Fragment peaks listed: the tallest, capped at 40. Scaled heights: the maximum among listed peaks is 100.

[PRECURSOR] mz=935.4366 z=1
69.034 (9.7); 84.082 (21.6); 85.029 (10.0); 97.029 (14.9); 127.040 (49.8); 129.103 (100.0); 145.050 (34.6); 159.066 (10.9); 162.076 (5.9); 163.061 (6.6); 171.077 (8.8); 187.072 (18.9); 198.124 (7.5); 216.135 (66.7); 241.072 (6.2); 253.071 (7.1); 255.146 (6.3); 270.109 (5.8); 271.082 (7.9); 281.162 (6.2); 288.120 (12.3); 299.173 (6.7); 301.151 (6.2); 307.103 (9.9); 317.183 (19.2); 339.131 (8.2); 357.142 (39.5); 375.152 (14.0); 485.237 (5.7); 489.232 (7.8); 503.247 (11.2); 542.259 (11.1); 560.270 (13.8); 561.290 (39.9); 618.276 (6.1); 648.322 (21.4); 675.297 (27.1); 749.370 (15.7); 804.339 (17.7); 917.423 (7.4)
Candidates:
1. GETSKGDEL (confident)
PTMs: none
Formula: C37H62N10O18
Error: +5.3 ppm
Backbone bonds with an ion: 7 of 8
Source protein: Zinc finger MYM-type protein 3 (ZMYM3, Q14202)
Location: 1082-1090
Protein's organism: Homo sapiens
Assigned peaks: y_5 at 561.290 | y_6 at 648.322 | y_7 at 749.370 | b_2 at 187.072 | b_3 at 288.120 | b_4 at 375.152 | b_5 at 503.247 | b_6 at 560.270 | b_7 at 675.297 | b_8 at 804.339 | b_4-H2O at 357.142 | b_5-H2O at 485.237 | b_6-H2O at 542.259 | precursor-H2O at 917.423 | internal-TSK-H2O at 299.173 | internal-KGD at 301.151 | internal-TSK at 317.183 | K-NH3 immonium at 84.082

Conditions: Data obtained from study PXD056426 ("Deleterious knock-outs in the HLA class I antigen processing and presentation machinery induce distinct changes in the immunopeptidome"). Source organism: Homo sapiens. Experimental condition: strain: HAP1; material: cultured cells; extract: HLA class I immunopeptides (W6/32 immunoprecipitation). These are peptides measured without any protease digest. Spectra from Q Exactive HF, fragmentation method HCD.